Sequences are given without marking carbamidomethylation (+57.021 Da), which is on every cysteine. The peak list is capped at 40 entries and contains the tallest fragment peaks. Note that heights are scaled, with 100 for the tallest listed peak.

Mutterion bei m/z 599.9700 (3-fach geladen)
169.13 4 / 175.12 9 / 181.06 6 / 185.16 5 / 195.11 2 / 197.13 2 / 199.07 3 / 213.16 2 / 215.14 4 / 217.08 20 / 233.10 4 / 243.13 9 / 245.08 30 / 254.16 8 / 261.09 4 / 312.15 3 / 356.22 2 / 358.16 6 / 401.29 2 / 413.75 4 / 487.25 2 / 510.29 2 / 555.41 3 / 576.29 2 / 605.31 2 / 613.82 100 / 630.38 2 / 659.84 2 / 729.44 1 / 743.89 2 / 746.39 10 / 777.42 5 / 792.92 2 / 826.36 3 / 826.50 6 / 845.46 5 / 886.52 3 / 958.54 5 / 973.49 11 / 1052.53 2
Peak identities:
175.12: y1 +R
401.29: y3 +II
973.49: y7
487.25: y7++
613.82: y9++ +PR
777.42: y12++ +LVD
245.08: b2 +DE
358.16: b3 +L
605.31: y9-NH3++
217.08: a2
185.16: LV-CO internal
213.16: LV internal
215.14: EL-CO internal
243.13: EL internal
254.16: PR internal
312.15: VDP internal
356.22: EII internal
826.36: PRPWCE internal
Top candidate: DELVDPRPWCEIIR 90%
Modifications: only the fixed ones; Theoretical neutral mass: 1796.8880 Da; Matched intensity: 75%; Bond coverage: 6 of 13; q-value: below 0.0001; Protein match: Sulfite reductase (cysI, Q9I2Q7); Protein positions: 137-150; Taxon: Pseudomonas aeruginosa; Residues whose order the peaks leave open: D1-E2, V4-D5, P6-R7, P8-E11

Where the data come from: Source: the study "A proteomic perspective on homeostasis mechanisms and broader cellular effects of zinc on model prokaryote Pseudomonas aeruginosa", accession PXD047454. Material from Pseudomonas aeruginosa PAO1 was analysed. Conditions of this sample: material: cells; medium: M9 minimal medium; time: 16 h (mid-log phase). Proteins were cut into peptides with trypsin. Recorded on Q Exactive.